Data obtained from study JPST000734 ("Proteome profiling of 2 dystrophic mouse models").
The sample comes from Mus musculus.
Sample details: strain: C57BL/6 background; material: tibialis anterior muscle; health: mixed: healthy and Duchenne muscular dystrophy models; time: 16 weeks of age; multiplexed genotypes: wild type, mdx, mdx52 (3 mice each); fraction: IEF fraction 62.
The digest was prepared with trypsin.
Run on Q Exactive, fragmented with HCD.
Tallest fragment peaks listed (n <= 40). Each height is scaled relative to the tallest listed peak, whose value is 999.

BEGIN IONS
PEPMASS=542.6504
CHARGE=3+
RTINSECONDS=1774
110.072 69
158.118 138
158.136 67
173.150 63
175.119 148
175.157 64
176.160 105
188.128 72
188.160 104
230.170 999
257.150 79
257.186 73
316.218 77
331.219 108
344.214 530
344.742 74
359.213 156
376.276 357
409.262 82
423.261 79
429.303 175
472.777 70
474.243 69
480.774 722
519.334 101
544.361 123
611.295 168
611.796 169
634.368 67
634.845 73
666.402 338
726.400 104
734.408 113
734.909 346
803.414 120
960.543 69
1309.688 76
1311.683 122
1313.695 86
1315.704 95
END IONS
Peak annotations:
y1	376.276
y2	519.334
y3	666.402
y6++	634.368
b1	359.213
b3++	423.261
b4	960.543
b4++	480.774
a1	331.219
whole tag	230.170
Best match: (tmt)-EK(tmt)EDFE(me)K(tmt)
How sure: fairly high, 90%
Close rivals: nothing close
Precursor mass error: +0.8 ppm | Explained intensity: 45% | Bonds covered: 5 of 6 | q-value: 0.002 | Protein: Bifunctional glutamate/proline--tRNA ligase (Eprs1, Q8CGC7) | Residues whose order the peaks leave open: K2-E3